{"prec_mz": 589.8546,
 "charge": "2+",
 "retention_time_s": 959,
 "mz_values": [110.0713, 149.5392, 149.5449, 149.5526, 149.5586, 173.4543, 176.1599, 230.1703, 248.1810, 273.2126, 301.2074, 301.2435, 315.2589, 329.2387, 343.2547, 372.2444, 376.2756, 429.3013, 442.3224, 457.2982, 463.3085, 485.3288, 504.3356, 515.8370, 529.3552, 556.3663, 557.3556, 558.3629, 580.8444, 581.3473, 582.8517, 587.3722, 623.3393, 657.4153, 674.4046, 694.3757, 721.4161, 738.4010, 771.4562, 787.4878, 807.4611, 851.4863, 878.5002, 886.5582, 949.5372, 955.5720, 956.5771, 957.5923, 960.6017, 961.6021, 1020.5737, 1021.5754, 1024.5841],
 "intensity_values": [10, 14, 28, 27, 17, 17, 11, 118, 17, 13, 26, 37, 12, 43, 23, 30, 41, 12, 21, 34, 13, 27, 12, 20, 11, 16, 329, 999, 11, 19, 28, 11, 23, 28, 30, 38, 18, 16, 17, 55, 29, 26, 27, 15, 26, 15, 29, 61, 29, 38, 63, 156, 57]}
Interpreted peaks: 230.17 [cleaved tag]; 273.21 [a1]; 301.21 [b1]; 372.24 [b2]; 376.28 [y1]; 463.31 [y2]; 485.33 [b3]; 556.37 [b4]; 580.84 [precursor-H2O^2]; 623.34 [y3]; 694.38 [y4]; 807.46 [y5]; 878.50 [y6]
Suggested sequence: [TMT6plex]-AALAC[Carbamidomethyl]SK[TMT6plex] (good)
Chemical formula: C45[13C]8H93N11[15N]2O14S
Calculated mass: 1177.6895 Da
Precursor mass error: +4.4 ppm
Matched intensity: 14%
Backbone bonds with an ion: 6 of 6
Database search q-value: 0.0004
Observed mass: 1177.695 Da
Residues the ladder does not order: none

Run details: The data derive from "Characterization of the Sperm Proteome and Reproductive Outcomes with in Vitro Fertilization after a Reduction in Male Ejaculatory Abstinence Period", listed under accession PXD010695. Species sampled: Homo sapiens. Recorded for this sample: material: sperm from semen; clinical group: normal. Protease: trypsin. Mass spectrometer Orbitrap Fusion, fragmentation HCD.